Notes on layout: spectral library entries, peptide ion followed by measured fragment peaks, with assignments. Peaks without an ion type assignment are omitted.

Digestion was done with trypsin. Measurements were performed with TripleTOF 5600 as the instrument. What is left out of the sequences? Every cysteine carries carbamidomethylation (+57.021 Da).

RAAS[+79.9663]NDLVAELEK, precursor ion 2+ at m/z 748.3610
102.056 2 imm(E)
129.103 2 y1-H2O
147.112 2 y1
258.144 4 y2-H2O
276.155 3 y2
368.203 3 b4-H3PO4
389.237 3 y3
405.219 1 b8-H3PO4 2+
500.276 1 y4-H2O
554.244 2 b10 2+
589.318 4 y5
597.271 8 b6-H3PO4
695.248 4 b6
710.358 6 b7-H3PO4
801.467 2 y7
808.324 3 b7
809.429 5 b8-H3PO4
880.461 4 b9-H3PO4
907.405 4 b8
978.440 2 b9
1009.509 8 b10-H3PO4
1107.480 4 b10
1251.629 4 b12-H3PO4
1349.619 2 b12
1495.720 100 p
Conf.: high

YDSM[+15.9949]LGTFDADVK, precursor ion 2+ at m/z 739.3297
120.080 8 imm(F)
130.087 10 y1-NH3
136.073 18 imm(Y)
147.112 10 y1
235.073 7 int SM[+15.9949]
246.179 13 y2
251.100 8 a2
263.103 8 int FD
279.098 19 b2
348.122 8 b3-H2O
432.246 8 y4
449.166 14 b4-CH4SO
513.167 11 b4
547.278 8 y5
600.293 10 y11 2+
626.239 15 b5
730.333 20 p-H2O 2+
795.381 11 y7
852.414 100 y8
965.508 34 y9
1199.561 10 y11
1232.454 10 b11
1296.555 3 y12-H2O
1314.586 8 y12
1331.562 5 b12
Conf.: high